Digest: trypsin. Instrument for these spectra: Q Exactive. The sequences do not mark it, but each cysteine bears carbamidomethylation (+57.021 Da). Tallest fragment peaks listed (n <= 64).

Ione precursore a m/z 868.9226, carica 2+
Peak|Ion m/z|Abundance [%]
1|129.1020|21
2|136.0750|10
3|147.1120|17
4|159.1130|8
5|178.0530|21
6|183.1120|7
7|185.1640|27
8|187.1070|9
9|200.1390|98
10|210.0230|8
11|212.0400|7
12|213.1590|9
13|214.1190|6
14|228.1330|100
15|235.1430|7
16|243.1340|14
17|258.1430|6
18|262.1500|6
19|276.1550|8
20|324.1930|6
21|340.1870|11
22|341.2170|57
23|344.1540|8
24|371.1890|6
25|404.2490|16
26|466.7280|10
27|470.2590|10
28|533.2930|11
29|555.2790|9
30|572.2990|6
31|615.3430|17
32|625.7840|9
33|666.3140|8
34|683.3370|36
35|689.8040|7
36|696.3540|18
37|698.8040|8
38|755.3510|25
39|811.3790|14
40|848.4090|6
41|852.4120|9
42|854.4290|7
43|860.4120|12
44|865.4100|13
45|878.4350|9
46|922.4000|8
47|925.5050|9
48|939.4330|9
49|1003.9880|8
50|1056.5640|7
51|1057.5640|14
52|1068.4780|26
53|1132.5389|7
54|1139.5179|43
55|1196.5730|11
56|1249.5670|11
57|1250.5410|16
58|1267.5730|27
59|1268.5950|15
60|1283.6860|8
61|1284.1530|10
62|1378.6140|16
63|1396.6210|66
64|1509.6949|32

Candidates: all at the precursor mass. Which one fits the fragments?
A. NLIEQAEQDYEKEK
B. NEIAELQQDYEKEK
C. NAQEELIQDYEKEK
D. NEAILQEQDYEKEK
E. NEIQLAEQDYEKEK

Answer: A (NLIEQAEQDYEKEK). b and y ions matched to peaks: 17 for A, 7 for B, 7 for C, 8 for D and 9 for E.

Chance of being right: 99%
Fragment annotation:
129.1020 → y1-H2O
136.0750 → imm Y
147.1120 → y1
200.1390 → a2
228.1330 → b2
243.1340 → IE internal
258.1430 → y2-H2O
276.1550 → y2
324.1930 → b3-NH3
341.2170 → b3
371.1890 → IEQ internal
404.2490 → y3
470.2590 → b4
533.2930 → y4
625.7840 → y10-NH3++
689.8040 → y11-H2O++
696.3540 → y5
698.8040 → y11++
755.3510 → y12++
811.3790 → y6
860.4120 → p-NH3++
922.4000 → y7-NH3
939.4330 → y7
1068.4780 → y8
1139.5179 → y9
1249.5670 → y10-H2O
1250.5410 → y10-NH3
1267.5730 → y10
1378.6140 → y11-H2O
1396.6210 → y11
1509.6949 → y12